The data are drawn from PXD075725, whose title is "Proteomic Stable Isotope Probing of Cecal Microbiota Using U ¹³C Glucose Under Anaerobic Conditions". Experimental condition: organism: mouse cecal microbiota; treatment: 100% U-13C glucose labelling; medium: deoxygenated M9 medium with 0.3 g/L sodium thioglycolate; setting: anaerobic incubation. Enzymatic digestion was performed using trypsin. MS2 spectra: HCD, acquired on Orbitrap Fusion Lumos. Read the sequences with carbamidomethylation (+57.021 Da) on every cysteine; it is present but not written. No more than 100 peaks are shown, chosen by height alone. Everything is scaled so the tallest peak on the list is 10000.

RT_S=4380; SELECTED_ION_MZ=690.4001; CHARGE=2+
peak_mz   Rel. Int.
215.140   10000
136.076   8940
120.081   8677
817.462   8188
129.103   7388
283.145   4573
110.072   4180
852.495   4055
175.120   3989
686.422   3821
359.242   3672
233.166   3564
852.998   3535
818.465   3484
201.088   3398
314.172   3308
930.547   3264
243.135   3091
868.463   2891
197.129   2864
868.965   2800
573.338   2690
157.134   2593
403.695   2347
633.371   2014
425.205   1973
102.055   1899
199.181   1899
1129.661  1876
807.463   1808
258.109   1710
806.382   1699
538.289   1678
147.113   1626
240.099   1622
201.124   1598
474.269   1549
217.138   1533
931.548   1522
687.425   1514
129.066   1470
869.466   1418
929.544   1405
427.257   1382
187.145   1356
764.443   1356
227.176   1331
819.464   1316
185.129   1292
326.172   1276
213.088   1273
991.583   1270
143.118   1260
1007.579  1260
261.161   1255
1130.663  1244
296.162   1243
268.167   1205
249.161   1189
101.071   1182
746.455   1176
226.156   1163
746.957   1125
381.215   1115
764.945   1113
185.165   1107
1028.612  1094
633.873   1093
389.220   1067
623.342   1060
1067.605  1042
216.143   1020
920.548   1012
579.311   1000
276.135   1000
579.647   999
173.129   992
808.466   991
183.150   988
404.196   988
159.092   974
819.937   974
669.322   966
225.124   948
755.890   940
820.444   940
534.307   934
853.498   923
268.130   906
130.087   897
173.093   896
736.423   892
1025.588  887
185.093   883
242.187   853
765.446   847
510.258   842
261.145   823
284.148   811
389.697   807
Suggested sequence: IFQAIAIIEYAK - 99%
PTMs: none
Molecular formula: C67H106N14O17
Precursor error: -0.3 ppm
Neutral mass: 1378.786 Da
Annotation: 101.071 imm Q, 102.055 imm E, 120.081 imm F, 129.103 y1-H2O, 130.087 y1-NH3, 136.076 imm Y, 147.113 y1, 201.124 y2-NH3, 233.166 a2, 261.161 b2, 381.215 y3, 389.220 b3, 427.257 AIIE internal, 510.258 y4, 573.338 b5, 623.342 y5, 736.423 y6, 807.463 y7, 808.466 y7 isotope, 920.548 y8, 991.583 y9